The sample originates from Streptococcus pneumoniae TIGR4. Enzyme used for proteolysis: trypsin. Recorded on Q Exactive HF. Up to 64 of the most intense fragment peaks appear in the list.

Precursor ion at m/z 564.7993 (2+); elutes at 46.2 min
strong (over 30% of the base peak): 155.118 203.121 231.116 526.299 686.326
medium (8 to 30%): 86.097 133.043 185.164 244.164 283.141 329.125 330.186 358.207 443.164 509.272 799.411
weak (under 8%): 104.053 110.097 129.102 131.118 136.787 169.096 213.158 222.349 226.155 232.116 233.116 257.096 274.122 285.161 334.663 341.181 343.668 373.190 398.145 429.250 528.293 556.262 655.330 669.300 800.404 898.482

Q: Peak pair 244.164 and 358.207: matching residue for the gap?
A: gap=114.043; residue=asparagine (N); residue mass=114.043

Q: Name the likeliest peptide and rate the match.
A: VMVIC(+57.02)PANPK, probability 0.99

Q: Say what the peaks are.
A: 86.10 = imm. L/I | 104.05 = imm. M | 129.10 = y1-H2O | 133.04 = imm. C(cam) | 169.10 = internal PA | 185.16 = internal VI-CO | 203.12 = a2 | 213.16 = internal VI | 226.16 = y2-H2O | 231.12 = b2 | 244.16 = y2 | 274.12 = internal IC(+57.02) | 283.14 = internal PAN | 330.19 = b3 | 341.18 = y3-NH3 | 343.67 = y6^2 | 358.21 = y3 | 373.19 = internal VIC(+57.02) | 429.25 = y4 | 509.27 = y5-NH3 | 526.30 = y5 | 669.30 = y6-NH3 | 686.33 = y6 | 799.41 = y7 | 898.48 = y8

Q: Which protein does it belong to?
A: Large ribosomal subunit protein bL36 (rpmJ, P0A495), residues 23 to 32.

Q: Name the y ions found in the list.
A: y2, y3, y4, y5, y6, y7 and y8.

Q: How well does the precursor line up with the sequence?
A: Against the calculated m/z of 564.7988, the error is +0.8 ppm.

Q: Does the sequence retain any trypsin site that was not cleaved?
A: No.